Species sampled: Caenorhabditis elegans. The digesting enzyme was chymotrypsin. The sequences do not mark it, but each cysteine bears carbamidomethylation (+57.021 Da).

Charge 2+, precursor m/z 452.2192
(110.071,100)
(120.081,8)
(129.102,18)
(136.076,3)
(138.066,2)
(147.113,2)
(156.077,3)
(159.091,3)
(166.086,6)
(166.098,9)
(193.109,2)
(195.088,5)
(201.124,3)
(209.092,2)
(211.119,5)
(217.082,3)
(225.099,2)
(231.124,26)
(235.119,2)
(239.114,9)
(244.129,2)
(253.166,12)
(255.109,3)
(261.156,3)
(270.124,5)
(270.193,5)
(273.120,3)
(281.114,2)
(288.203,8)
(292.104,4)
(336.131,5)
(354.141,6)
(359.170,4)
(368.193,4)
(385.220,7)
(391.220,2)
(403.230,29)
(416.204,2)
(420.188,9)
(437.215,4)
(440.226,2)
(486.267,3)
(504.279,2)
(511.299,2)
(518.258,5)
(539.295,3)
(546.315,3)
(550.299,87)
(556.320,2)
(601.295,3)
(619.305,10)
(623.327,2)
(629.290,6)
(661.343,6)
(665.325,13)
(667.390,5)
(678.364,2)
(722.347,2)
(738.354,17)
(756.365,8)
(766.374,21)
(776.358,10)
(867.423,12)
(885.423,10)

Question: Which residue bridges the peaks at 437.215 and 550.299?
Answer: The interval measures 113.084 and matches leucine or isoleucine (L/I), residue mass 113.084.

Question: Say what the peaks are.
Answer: 166.086 y1; 281.114 y2; 437.215 y3; 550.299 y4; 665.325 y5; 766.374 y6; 239.114 b2; 354.141 b3; 623.327 b5; 738.354 b6; 420.188 y3-NH3; 336.131 b3-H2O; 211.119 a2; 217.082 int TD; 270.193 int IR; 385.220 int DIR; 486.267 int TDIR; 110.071 H immonium; 120.081 F immonium

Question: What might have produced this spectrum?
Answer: HTDIRDF
Match confidence: confident, 99%

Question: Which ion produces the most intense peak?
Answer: m/z 110.071 represents H immonium, namely the immonium ion of histidine.

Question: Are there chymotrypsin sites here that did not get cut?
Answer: The peptide contains none.